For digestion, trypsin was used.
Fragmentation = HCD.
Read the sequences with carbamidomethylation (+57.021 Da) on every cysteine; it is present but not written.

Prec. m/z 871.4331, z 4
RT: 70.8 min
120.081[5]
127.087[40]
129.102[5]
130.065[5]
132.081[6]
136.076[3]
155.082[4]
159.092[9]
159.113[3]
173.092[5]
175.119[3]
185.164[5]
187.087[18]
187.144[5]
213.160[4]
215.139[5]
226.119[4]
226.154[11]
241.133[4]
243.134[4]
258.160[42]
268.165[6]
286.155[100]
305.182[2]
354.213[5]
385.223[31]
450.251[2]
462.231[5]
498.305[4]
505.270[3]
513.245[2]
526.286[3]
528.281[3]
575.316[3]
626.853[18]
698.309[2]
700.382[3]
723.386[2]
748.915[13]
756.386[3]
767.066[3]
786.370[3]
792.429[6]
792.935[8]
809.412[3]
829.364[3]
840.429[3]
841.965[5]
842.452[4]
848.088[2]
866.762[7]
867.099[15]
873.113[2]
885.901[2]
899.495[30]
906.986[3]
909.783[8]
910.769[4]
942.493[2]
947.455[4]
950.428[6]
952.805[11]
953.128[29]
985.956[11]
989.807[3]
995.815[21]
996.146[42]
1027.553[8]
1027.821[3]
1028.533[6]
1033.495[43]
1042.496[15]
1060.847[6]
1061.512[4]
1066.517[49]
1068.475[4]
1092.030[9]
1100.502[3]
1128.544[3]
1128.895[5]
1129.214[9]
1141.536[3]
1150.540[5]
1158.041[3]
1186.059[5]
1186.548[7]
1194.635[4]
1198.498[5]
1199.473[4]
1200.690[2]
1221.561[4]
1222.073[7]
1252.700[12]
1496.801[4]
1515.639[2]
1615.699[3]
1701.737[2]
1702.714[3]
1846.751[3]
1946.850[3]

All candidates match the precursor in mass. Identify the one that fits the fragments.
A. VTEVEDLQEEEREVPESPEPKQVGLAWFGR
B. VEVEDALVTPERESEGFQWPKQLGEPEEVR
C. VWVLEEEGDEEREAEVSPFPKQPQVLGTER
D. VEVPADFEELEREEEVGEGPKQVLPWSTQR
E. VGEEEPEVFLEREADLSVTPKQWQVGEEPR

C, VWVLEEEGDEEREAEVSPFPKQPQVLGTER. b and y ions matched to peaks: 2 for A, 4 for B, 27 for C, 4 for D and 3 for E.

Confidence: 99%
Annotated peaks: [(120.08, "immonium F"), (159.09, "immonium W"), (175.12, "y1"), (185.16, "int. VL-CO"), (213.16, "int. VL"), (215.14, "int. LE-CO"), (226.12, "int. QP"), (226.15, "int. PK"), (243.13, "int. LE"), (258.16, "a2"), (286.16, "b2"), (354.21, "int. PKQ"), (385.22, "b3"), (450.25, "y8++"), (462.23, "y4"), (498.31, "b4"), (505.27, "y9-H2O++"), (528.28, "int. WVLE"), (575.32, "y5"), (626.85, "y11++"), (700.38, "y12++"), (723.39, "y19+++"), (748.92, "y13++"), (756.39, "b6"), (792.43, "y14++"), (792.94, "y14++ isotope"), (809.41, "y21+++"), (841.97, "y15++"), (866.76, "y23+++"), (867.10, "y23+++ isotope"), (899.50, "y8"), (909.78, "y24+++"), (950.43, "b16++"), (952.81, "y25+++"), (995.82, "y26+++"), (996.15, "y26+++ isotope"), (1027.55, "y9"), (1033.50, "y27+++"), (1066.52, "y28+++"), (1128.54, "y29+++"), (1252.70, "y11"), (1496.80, "y13")]